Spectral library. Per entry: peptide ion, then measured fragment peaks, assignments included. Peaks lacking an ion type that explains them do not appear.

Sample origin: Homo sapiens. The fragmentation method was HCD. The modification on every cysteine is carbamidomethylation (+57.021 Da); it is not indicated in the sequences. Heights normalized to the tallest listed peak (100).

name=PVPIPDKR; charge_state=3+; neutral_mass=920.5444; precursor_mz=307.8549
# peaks
  143.597: 2.4 = y2-17(2+)
  158.092: 1.9 = y1-17
  169.134: 69.7 = a2
  175.119: 28.4 = y1
  183.149: 82.2 = internal PI-28
  197.128: 22.2 = b2
  211.144: 25.4 = internal PI
  213.087: 2.6 = internal PD
  258.150: 17.4 = y4(2+)
  286.187: 3.3 = y2-17
  294.181: 5.8 = b3
  303.214: 100.0 = y2
  314.691: 1.6 = y5(2+)
  341.182: 1.8 = internal PDK
  363.219: 11.5 = y6(2+)
  407.266: 4.5 = b4
  412.752: 3.3 = y7(2+)
  418.240: 13.2 = y3
  423.223: 2.1 = internal PIPD
  497.282: 2.4 = y4-18
  498.264: 3.0 = y4-17
  515.294: 97.8 = y4
  628.376: 5.4 = y5
  725.429: 2.6 = y6
How sure: 99%

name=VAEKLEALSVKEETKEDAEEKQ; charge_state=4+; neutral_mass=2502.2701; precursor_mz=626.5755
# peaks
  72.081: 100.0 = V immonium
  84.045: 23.5 = E-18 immonium
  84.081: 45.3 = K-17 immonium
  86.097: 44.7 = L/I immonium
  101.071: 19.3 = Q immonium
  102.055: 19.7 = E immonium
  130.050: 39.9 = y1-17
  143.118: 36.8 = a2
  147.076: 93.5 = y1
  171.113: 45.2 = b2
  173.092: 7.0 = internal AE-28
  201.087: 8.3 = internal AE
  215.139: 5.4 = internal LE-28
  243.134: 5.1 = internal LE
  258.145: 12.4 = y2-17
  275.171: 15.9 = y2
  300.155: 6.8 = b3
  404.214: 10.0 = y3
  488.566: 5.8 = y12(3+)
  533.255: 5.0 = y4
  539.256: 10.3 = y9(2+)
  541.336: 5.1 = b5
  584.047: 4.5 = y20(4+)
  584.298: 6.5 = y20(4+) M+1
  595.661: 4.7 = b16(3+)
  601.807: 14.5 = y21(4+)
  602.058: 19.6 = y21(4+) M+1
  604.292: 10.0 = y5
  622.074: 7.8 = precursor-18(4+)
  622.322: 18.5 = precursor-17(4+)
  622.571: 13.5 = precursor-17(4+) M+1
  634.001: 5.8 = b17(3+)
  668.297: 6.9 = y11(2+)
  692.681: 6.0 = y18(3+)
  713.892: 4.7 = b13(2+)
  719.319: 5.9 = y6
  732.346: 7.0 = y12(2+)
  735.382: 8.3 = y19(3+)
  741.417: 7.4 = b7
  786.410: 6.5 = b21(3+)
  802.076: 6.2 = y21(3+)
  825.396: 5.0 = y14(2+)
How sure: 99%

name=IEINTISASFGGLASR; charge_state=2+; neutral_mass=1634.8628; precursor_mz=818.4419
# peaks
  175.119: 7.5 = y1
  200.139: 6.9 = internal IN-28
  215.139: 14.0 = a2
  216.097: 5.1 = internal NT
  228.134: 11.8 = internal IN
  243.133: 31.3 = b2
  311.171: 11.5 = internal INT-18
  329.180: 7.5 = internal INT
  356.218: 4.4 = b3
  458.223: 4.7 = internal EINT
  553.296: 14.2 = b5-18
  560.310: 8.6 = y6
  571.306: 8.4 = b5
  707.386: 12.3 = y7
  794.417: 23.4 = y8
  809.424: 4.4 = precursor-18(2+)
  865.453: 21.9 = y9
  952.484: 100.0 = y10
  1065.569: 29.1 = y11
  1166.617: 17.6 = y12
  1262.638: 4.7 = y13-18
  1263.646: 5.5 = y13-17
  1280.657: 23.5 = y13
  1393.750: 7.4 = y14
How sure: 99%

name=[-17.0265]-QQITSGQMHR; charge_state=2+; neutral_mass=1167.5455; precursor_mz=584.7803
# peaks
  110.071: 10.9 = H immonium
  158.092: 7.1 = y1-17
  175.119: 52.3 = y1
  187.143: 11.0 = internal IT-28
  197.128: 8.3 = internal IT-18
  212.103: 23.1 = a2
  215.139: 16.7 = internal IT
  240.097: 59.7 = b2
  242.149: 12.5 = internal QI
  295.151: 9.6 = y2-17
  312.178: 21.0 = y2
  314.654: 5.6 = y5(2+)
  325.187: 25.6 = a3
  353.182: 22.2 = b3
  358.168: 12.2 = y6(2+)
  399.688: 5.0 = y7-18(2+)
  408.692: 18.4 = y7(2+)
  426.192: 5.0 = y3-17
  436.220: 8.0 = b4-18
  443.218: 20.5 = y3
  454.229: 24.6 = b4
  465.234: 6.1 = y8(2+)
  523.253: 6.6 = b5-18
  571.275: 9.5 = y4
  611.276: 7.1 = y5-17
  628.297: 55.6 = y5
  698.309: 7.7 = y6-17
  715.329: 96.0 = y6
  798.373: 6.5 = y7-18
  799.356: 11.0 = y7-17
  816.376: 100.0 = y7
  929.463: 15.0 = y8
How sure: 99%